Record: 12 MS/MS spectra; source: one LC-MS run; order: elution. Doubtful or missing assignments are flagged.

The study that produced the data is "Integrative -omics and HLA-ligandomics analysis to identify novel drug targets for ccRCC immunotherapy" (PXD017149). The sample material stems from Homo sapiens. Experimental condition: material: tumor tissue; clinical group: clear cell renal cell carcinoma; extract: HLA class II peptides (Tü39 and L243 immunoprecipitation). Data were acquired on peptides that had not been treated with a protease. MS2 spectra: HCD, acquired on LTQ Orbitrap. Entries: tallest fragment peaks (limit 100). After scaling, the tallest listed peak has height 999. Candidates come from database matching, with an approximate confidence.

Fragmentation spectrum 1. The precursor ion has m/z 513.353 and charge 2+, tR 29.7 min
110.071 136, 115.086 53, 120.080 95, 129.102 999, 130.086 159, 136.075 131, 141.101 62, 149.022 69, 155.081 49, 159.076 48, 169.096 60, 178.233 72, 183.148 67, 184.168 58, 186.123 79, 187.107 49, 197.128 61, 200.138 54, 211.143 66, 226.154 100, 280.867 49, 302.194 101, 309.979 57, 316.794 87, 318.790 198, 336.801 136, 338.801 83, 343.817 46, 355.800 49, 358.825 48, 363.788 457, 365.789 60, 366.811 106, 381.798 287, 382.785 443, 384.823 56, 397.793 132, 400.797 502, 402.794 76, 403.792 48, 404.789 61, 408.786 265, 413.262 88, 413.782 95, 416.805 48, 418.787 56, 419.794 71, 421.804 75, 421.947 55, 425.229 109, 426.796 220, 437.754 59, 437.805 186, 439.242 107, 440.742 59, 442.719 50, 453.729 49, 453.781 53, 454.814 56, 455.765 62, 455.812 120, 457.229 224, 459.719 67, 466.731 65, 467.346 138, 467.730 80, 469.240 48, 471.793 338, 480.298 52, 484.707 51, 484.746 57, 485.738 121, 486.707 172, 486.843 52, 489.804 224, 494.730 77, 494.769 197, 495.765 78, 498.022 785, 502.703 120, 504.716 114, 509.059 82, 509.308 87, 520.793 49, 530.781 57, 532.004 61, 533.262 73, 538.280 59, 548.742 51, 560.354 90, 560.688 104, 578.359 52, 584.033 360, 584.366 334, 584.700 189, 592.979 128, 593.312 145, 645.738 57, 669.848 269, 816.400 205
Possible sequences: no peptide assigned
Measured neutral mass: 1024.691 Da

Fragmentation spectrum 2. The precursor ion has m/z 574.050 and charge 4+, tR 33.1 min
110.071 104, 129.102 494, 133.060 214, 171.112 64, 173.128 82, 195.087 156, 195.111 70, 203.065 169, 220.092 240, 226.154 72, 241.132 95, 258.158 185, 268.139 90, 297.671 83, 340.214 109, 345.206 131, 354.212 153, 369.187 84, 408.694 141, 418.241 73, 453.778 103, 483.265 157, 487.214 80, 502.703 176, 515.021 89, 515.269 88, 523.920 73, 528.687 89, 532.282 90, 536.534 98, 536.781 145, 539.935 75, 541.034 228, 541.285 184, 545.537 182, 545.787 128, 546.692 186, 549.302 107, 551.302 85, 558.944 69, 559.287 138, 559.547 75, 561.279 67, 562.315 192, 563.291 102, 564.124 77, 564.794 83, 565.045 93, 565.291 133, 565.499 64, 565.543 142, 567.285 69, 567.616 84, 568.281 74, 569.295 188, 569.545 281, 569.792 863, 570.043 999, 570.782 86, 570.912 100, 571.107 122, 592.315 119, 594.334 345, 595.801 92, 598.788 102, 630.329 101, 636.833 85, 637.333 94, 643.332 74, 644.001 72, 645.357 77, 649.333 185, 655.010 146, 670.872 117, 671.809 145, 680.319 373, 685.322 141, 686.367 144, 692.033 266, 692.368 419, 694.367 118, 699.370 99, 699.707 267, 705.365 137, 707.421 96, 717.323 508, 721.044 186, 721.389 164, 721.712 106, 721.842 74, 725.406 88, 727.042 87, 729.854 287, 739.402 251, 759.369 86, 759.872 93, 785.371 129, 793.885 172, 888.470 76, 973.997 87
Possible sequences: {"[-17.0265]-QRTPKIQVYSRHPAENGKSN": "confident"}
Elemental formula: C98H157N33O31 | Explained intensity: 46% | Backbone bonds with an ion: 14 of 19 | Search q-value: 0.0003 | Protein: Beta-2-microglobulin (B2M, P61769) | Location: 22-41 | Organism: Homo sapiens | Measured neutral mass: 2292.171 Da | Order not fixed by the main ion series: Q1-R2, P4-K5, S10-R11, P13-E15
Peak identities:
mz,ion
570.043,precursor-NH3⁴⁺ iso1
569.792,precursor-NH3⁴⁺
692.368,b18³⁺ iso1
680.319,y12²⁺
594.334,b5
729.854,y13²⁺
569.545,precursor-H2O⁴⁺
692.033,b18³⁺
739.402,b12²⁺
220.092,y2
133.060,y1
721.044,b19³⁺
649.333,b17³⁺
793.885,y14²⁺
203.065,y2-NH3
354.212,b6²⁺
671.809,y12-NH3²⁺
408.694,y8²⁺
345.206,b6-H2O²⁺
785.371,y14-NH3²⁺
592.315,b15³⁺
670.872,b11²⁺
549.302,b9²⁺
110.071,imm H
598.788,y11²⁺
630.329,b16³⁺
707.421,b6
268.139,b2
567.616,y15³⁺ iso1
369.187,b3
297.671,b5²⁺
418.241,b7²⁺
567.285,y15³⁺

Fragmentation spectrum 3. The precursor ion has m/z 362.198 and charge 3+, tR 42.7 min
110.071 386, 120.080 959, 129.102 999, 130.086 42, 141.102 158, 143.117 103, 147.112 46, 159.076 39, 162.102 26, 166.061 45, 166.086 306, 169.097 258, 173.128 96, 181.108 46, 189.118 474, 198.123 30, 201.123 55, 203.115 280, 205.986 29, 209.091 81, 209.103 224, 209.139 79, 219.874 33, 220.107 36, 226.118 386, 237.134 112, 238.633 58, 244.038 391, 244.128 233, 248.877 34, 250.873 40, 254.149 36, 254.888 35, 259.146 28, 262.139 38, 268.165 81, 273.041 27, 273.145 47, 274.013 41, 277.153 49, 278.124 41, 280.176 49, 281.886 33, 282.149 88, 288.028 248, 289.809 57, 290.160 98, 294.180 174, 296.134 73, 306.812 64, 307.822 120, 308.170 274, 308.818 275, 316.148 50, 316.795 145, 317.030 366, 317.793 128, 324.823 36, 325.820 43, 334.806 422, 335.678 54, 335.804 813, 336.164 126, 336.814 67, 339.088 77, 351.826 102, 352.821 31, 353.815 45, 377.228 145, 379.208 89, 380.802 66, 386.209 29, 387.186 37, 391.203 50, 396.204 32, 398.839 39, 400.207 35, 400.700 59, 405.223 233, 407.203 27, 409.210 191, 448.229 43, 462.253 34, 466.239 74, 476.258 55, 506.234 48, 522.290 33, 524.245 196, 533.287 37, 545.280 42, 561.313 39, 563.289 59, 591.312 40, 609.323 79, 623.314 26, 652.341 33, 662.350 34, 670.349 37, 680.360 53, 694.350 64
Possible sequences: {"PAVHASLDKF": "confident"}
Elemental formula: C50H77N13O14 | Explained intensity: 36% | Backbone bonds with an ion: 8 of 9 | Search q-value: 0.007 | Measured neutral mass: 1083.572 Da | Order not fixed by the main ion series: P1-A2
Peak identities:
mz,ion
120.080,imm F
110.071,imm H
166.086,y1
203.115,b4²⁺
308.170,AVH internal
169.097,b2
405.223,b4
409.210,y3
294.180,y2
141.102,a2
377.228,a4
379.208,AVHA internal
282.149,b6²⁺
268.165,b3
609.323,y5
296.134,HAS internal
400.700,y7-NH3²⁺
563.289,b6
238.633,b5²⁺
476.258,b5
680.360,y6
316.148,SLD internal
277.153,y2-NH3
273.145,b6-H2O²⁺
545.280,b6-H2O
278.124,HAS-H2O internal
591.312,y5-H2O
387.186,ASLD internal
400.207,y7-H2O²⁺
662.350,y6-H2O
522.290,y4
396.204,b8²⁺

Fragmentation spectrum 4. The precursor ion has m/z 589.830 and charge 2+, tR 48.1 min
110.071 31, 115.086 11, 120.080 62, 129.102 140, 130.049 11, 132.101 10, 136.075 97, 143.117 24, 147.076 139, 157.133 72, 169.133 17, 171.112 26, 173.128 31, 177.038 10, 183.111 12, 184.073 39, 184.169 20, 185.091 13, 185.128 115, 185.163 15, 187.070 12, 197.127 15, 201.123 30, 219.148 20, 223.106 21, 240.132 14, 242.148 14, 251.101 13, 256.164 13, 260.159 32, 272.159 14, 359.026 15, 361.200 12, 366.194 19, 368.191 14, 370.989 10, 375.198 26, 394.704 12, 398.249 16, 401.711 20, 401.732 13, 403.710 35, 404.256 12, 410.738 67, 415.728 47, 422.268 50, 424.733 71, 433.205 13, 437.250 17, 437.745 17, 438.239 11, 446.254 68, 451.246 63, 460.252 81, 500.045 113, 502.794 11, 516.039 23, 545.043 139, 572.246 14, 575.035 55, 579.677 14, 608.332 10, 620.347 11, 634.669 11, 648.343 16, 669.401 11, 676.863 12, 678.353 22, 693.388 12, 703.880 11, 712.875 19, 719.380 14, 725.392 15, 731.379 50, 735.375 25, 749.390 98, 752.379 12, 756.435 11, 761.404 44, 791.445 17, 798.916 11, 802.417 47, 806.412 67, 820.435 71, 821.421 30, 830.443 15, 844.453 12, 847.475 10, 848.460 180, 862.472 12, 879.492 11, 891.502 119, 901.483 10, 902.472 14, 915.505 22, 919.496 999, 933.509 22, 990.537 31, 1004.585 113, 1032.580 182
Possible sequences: {"LQRSYTVAIAG": "fairly confident"}
Elemental formula: C52H87N15O16 | Explained intensity: 61% | Backbone bonds with an ion: 7 of 10 | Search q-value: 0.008 | Protein: Complement C3 (C3, P01024) | Location: 1183-1193 | Organism: Homo sapiens | Measured neutral mass: 1177.645 Da | Order not fixed by the main ion series: L1-Q2, S4-Y5, A10-G11
Peak identities:
mz,ion
919.496,b8
1032.580,b9
848.460,b7
147.076,y2
891.502,a8
185.128,AI internal
1004.585,a9
749.390,b6
136.075,imm Y
460.252,b8²⁺
157.133,AI-CO internal
424.733,b7²⁺
451.246,b8-H2O²⁺
731.379,b6-H2O
415.728,b7-H2O²⁺
260.159,y3
173.128,TV-CO internal
201.123,TV internal
375.198,b6²⁺
171.112,VA internal
143.117,VA-CO internal
223.106,SY-CO internal
366.194,b6-H2O²⁺
648.343,b5
398.249,b3
830.443,b7-H2O
242.148,b2
272.159,TVA internal
902.472,b8-NH3
256.164,AIA internal
251.101,SY internal
183.111,TV-H2O internal
620.347,a5
901.483,b8-H2O

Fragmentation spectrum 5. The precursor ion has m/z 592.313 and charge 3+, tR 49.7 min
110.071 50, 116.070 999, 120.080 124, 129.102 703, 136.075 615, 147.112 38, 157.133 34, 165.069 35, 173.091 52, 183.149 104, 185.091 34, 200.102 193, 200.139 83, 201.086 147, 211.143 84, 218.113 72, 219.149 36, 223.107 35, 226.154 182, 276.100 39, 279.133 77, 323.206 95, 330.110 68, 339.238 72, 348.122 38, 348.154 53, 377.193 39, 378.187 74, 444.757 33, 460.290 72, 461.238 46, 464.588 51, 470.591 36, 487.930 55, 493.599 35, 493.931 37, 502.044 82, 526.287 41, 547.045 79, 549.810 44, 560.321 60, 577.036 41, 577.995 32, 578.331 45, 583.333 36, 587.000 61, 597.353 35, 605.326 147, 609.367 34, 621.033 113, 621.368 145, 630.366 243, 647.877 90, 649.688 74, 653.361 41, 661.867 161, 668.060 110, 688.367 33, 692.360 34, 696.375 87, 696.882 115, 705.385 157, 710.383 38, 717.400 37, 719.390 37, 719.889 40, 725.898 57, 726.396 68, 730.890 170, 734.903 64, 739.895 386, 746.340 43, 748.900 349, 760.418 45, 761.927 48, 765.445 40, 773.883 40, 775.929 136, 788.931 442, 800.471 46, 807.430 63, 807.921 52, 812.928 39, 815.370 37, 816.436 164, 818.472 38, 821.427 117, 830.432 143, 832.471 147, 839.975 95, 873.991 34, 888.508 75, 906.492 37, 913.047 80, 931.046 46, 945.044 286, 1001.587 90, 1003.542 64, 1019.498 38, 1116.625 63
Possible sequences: {"LAKFHVDRNQLSSYP": "confident"}
Elemental formula: C80H123N23O23 | Explained intensity: 36% | Backbone bonds with an ion: 7 of 14 | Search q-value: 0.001 | Protein: Chondroadherin (CHAD, O15335) | Location: 197-211 | Organism: Homo sapiens | Measured neutral mass: 1773.917 Da | Order not fixed by the main ion series: L1-F4, V6-Q10
Peak identities:
mz,ion
116.070,y1
136.075,imm Y
739.895,b13-H2O²⁺
748.900,b13²⁺
661.867,b11²⁺
705.385,b12²⁺
605.326,b10²⁺
830.432,b14²⁺
120.080,imm F
821.427,b14-H2O²⁺
696.882,b12-H2O²⁺ iso1
696.375,b12-H2O²⁺
279.133,y2
460.290,b4
348.154,y3-H2O
110.071,imm H
653.361,b11-NH3²⁺
597.353,b5
157.133,a2
Likely co-fragmented peptide: AKPSYLIDKNLESAVK, 3+, precursor 592.67. Ions: y1 147.112, b2 200.139, y7 760.418, y8 888.508, y9 1003.542, y10 1116.625

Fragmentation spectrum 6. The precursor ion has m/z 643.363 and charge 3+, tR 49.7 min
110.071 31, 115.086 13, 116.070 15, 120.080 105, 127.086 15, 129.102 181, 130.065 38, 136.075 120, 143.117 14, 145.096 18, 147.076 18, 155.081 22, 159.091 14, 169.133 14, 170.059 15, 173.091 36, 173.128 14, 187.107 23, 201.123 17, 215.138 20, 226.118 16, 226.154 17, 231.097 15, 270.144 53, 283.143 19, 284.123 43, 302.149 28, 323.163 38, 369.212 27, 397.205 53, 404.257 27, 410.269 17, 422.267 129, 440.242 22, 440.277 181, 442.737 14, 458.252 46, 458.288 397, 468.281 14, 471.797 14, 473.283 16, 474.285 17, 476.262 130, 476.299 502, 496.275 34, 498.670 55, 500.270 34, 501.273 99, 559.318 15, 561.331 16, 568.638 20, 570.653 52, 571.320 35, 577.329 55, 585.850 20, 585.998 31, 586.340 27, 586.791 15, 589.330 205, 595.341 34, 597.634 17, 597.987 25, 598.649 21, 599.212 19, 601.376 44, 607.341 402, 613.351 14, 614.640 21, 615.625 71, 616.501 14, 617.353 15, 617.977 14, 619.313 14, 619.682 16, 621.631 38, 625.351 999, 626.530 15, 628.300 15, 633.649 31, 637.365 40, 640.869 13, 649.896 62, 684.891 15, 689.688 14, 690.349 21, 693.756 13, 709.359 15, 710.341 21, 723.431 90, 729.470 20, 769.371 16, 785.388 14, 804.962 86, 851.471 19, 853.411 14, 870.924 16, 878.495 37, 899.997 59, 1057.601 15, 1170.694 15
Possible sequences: {"ATFYFKIDNVKKARVQ": "fairly confident"}
Elemental formula: C90H142N24O23 | Explained intensity: 14% | Backbone bonds with an ion: 12 of 15 | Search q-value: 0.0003 | Protein: Kininogen-1 (KNG1, P01042) | Location: 295-310 | Organism: Homo sapiens | Measured neutral mass: 1927.067 Da | Order not fixed by the main ion series: N9-V10, A13-V15
Peak identities:
mz,ion
136.075,imm Y
120.080,imm F
723.431,y12²⁺
804.962,y13²⁺
649.896,y11²⁺
601.376,y5
878.495,y14²⁺
173.091,b2
585.998,y14³⁺
302.149,b3-H2O
155.081,b2-H2O
729.470,y6
585.850,y10²⁺
147.076,y1
145.096,a2
619.682,y15³⁺
473.283,y4
1057.601,y9
1170.694,y10
471.797,y8²⁺

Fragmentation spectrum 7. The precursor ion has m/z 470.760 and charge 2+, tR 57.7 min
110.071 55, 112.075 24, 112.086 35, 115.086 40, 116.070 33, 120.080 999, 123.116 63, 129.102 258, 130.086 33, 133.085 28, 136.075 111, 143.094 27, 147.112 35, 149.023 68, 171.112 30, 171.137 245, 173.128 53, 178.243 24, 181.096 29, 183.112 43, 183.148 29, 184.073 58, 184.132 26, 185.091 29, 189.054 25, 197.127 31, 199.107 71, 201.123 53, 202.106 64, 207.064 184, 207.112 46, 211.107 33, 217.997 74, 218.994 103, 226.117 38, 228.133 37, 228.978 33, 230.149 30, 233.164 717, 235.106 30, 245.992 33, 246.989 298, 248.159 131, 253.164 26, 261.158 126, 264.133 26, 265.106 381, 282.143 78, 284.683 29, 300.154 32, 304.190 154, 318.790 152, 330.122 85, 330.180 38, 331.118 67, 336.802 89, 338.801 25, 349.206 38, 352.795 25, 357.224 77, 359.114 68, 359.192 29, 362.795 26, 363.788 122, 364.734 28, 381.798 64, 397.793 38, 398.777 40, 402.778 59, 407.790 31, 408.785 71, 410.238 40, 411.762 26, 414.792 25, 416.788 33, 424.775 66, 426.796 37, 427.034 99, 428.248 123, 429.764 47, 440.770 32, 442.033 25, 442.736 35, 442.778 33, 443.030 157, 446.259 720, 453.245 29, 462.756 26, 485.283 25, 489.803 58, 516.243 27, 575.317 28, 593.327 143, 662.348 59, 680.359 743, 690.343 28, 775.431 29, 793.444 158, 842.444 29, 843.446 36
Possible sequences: {"FLSFPTTK": "confident"}
Elemental formula: C46H69N9O12 | Explained intensity: 52% | Backbone bonds with an ion: 7 of 7 | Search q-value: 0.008 | Measured neutral mass: 939.505 Da | Order not fixed by the main ion series: none
Peak identities:
mz,ion
120.080,imm F
680.359,y6
446.259,y4
233.164,a2
129.102,y1-H2O
793.444,y7
593.327,y5
248.159,y2
261.158,b2
428.248,y4-H2O
282.143,PTT-H2O internal
199.107,PT internal
662.348,y6-H2O
173.128,LS-CO internal
201.123,LS internal
207.112,SF-CO internal
183.112,LS-H2O internal
349.206,y3
330.180,b3-H2O
147.112,y1
130.086,y1-NH3
300.154,PTT internal
235.106,SF internal
230.149,y2-H2O
171.112,PT-CO internal
181.096,PT-H2O internal
775.431,y7-H2O
575.317,y5-H2O

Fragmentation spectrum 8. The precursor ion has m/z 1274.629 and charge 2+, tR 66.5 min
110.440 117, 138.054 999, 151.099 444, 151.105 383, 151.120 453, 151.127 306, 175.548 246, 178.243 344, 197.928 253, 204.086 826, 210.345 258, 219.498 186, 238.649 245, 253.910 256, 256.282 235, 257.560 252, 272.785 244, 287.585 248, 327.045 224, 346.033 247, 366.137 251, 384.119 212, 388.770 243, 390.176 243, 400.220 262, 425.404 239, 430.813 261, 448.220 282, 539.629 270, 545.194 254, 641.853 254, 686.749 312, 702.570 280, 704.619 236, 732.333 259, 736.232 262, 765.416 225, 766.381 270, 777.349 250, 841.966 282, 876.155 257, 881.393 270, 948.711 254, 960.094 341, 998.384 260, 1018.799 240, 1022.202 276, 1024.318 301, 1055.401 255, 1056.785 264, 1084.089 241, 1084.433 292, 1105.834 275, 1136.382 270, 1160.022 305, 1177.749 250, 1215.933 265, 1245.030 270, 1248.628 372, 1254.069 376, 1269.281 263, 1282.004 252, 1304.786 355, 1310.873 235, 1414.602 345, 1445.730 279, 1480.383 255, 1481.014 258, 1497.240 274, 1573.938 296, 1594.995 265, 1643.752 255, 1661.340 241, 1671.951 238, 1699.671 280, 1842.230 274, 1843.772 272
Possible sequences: unidentified
Measured neutral mass: 2547.243 Da

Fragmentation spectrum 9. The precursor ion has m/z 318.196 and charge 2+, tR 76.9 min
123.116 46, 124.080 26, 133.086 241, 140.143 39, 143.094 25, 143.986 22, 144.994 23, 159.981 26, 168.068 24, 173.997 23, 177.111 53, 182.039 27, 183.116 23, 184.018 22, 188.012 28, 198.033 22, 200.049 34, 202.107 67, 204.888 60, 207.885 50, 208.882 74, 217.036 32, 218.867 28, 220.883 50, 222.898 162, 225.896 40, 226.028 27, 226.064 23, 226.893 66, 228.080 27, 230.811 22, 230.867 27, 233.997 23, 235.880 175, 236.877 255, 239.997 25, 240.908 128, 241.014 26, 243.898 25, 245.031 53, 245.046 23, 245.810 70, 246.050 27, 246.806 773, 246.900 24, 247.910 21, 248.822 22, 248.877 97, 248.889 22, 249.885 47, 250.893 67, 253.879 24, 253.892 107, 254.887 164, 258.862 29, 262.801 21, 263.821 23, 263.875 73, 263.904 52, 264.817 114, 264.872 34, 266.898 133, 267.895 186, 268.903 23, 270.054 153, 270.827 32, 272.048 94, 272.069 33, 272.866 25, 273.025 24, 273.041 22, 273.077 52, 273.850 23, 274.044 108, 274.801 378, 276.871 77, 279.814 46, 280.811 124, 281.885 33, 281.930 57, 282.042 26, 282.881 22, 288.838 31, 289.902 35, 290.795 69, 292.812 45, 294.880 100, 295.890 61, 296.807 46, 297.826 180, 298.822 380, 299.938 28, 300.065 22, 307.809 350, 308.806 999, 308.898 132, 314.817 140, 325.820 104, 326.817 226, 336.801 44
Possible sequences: unassigned
Measured neutral mass: 634.377 Da

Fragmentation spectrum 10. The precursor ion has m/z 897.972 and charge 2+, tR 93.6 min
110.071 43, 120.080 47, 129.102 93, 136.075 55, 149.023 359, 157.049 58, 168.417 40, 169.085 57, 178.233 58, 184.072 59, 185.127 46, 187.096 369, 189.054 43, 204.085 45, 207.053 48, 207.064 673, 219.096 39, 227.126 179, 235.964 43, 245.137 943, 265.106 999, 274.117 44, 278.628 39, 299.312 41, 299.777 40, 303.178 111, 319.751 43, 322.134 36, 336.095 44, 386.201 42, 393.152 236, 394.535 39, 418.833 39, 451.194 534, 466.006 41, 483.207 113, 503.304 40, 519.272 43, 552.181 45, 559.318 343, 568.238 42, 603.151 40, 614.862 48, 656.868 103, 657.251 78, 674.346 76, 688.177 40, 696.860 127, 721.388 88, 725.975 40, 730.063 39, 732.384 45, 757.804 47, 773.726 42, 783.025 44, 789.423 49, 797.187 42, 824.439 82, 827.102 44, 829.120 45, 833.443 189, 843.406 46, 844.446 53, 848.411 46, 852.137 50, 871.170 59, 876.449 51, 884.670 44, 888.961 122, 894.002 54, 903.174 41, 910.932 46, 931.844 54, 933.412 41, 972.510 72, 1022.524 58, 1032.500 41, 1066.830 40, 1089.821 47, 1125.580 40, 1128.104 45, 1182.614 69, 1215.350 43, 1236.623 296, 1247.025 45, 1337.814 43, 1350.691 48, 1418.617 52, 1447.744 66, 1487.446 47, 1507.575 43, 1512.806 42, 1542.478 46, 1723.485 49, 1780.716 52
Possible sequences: {"[-17.0265]-QLEELARQAVDRALAE": "confident"}
Elemental formula: C76H127N23O27 | Explained intensity: 20% | Backbone bonds with an ion: 11 of 15 | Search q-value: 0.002 | Protein: Glutathione synthetase (GSS, P48637) | Location: 14-29 | Organism: Homo sapiens | Measured neutral mass: 1793.929 Da | Order not fixed by the main ion series: Q1-E3, L5-R7
Peak identities:
mz,ion
559.318,y5
1236.623,b11
833.443,y15-H2O²⁺
696.860,b12²⁺
888.961,precursor-H2O²⁺
483.207,b4
656.868,y12²⁺
721.388,y13²⁺
824.439,b15²⁺
674.346,y6
972.510,y9
1182.614,y11-NH3
1022.524,b9
844.446,y8
732.384,b13²⁺
219.096,y2

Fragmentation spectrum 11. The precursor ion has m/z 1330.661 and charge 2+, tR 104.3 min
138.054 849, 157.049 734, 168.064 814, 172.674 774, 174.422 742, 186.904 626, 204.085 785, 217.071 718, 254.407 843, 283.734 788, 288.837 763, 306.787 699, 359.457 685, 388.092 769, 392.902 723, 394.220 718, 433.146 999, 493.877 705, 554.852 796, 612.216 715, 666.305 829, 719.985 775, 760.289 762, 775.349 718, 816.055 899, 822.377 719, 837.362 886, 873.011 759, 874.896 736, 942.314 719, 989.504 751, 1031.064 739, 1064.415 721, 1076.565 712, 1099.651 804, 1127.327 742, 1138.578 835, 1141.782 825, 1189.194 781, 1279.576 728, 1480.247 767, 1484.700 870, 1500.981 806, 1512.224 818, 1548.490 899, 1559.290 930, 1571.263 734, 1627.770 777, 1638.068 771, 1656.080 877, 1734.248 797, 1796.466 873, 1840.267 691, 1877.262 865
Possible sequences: unassigned
Measured neutral mass: 2659.307 Da

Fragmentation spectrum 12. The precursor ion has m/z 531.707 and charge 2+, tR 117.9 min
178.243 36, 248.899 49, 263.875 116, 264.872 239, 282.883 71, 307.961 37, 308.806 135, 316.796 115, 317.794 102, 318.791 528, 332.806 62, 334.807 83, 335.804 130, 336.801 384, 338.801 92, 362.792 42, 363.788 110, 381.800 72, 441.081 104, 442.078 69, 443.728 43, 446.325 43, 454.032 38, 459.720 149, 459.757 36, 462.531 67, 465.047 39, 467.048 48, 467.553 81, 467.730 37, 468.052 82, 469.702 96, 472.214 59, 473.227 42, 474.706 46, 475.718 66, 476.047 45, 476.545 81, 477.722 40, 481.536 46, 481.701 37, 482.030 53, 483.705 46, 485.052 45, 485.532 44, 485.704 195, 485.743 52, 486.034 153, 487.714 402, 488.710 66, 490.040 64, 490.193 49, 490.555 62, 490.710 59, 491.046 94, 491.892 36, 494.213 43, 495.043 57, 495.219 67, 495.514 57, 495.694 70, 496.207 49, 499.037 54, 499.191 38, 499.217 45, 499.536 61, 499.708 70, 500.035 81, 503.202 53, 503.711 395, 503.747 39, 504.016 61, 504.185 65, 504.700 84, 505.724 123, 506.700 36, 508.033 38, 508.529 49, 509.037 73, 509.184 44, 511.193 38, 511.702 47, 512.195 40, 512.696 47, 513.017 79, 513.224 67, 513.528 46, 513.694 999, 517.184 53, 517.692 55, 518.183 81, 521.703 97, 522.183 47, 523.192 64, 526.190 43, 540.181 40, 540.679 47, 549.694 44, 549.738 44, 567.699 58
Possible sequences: unassigned
Measured neutral mass: 1061.399 Da